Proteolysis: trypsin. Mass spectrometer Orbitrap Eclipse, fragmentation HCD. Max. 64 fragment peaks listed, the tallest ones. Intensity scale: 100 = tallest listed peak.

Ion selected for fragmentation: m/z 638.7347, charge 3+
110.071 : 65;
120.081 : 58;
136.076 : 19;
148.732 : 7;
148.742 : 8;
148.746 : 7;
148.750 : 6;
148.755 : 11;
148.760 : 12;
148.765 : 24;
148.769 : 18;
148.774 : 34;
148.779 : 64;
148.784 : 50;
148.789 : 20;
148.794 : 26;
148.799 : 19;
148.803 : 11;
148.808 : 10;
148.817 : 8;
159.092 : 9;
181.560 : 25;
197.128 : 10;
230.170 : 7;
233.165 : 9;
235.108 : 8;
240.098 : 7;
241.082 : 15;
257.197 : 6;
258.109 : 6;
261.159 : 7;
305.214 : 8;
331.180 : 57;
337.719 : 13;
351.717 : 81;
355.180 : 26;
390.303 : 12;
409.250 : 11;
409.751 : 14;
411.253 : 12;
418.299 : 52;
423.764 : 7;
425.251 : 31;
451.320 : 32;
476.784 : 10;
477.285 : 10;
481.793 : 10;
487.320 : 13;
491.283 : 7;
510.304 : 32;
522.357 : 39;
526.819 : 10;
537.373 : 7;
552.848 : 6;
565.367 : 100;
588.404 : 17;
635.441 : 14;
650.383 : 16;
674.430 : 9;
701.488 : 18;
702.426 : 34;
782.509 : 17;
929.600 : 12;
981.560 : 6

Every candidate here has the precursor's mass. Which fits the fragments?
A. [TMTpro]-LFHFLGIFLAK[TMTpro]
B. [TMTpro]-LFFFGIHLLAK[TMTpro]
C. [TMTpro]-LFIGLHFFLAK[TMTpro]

Option A: [TMTpro]-LFHFLGIFLAK[TMTpro].

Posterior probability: 99%
Annotation:
451.320  y1
522.357  y2
635.441  y3
782.509  y4
418.299  b1
565.367  b2
702.426  b3
351.717  b3++
425.251  b4++
481.793  b5++
510.304  b6++
390.303  a1
537.373  a2
674.430  a3
233.165  int. FL-CO
261.159  int. FL
110.071  imm H
120.081  imm F
305.214  tag ion